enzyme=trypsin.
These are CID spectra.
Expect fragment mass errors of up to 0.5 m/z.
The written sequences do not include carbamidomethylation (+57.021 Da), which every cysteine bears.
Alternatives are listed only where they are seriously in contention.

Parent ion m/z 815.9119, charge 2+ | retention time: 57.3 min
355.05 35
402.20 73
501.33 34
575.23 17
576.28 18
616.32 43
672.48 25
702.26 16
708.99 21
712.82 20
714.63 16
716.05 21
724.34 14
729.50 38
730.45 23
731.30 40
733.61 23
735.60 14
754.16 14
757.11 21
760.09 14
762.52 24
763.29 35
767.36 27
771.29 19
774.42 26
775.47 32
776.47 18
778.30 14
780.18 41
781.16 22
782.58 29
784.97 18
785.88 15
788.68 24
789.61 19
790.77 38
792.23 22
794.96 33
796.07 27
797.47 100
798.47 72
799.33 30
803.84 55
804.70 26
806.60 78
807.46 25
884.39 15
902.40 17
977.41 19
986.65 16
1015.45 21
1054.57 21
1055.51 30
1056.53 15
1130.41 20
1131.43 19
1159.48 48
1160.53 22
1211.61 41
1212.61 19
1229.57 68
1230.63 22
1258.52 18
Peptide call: VADSVDDLSLDVPSAK (secure)
Formula: C69H115N17O28
Intensity explained: 36%
Backbone bonds with an ion: 8 of 15
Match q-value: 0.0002
Neutral mass: 1629.809 Da
Peak identities: {"y4": 402.20, "y5": 501.33, "y6": 616.32, "y7": 729.50, "y11": 1159.48, "y12": 1258.52, "y14++": 731.30, "b7": 702.26, "b9": 902.40, "b10": 1015.45, "b11": 1130.41, "b12": 1229.57, "b9-H2O": 884.39, "b12-H2O": 1211.61, "precursor-H2O++": 806.60, "y7 M+1": 730.45, "y11 M+1": 1160.53, "b12-H2O M+1": 1212.61, "b12 M+1": 1230.63}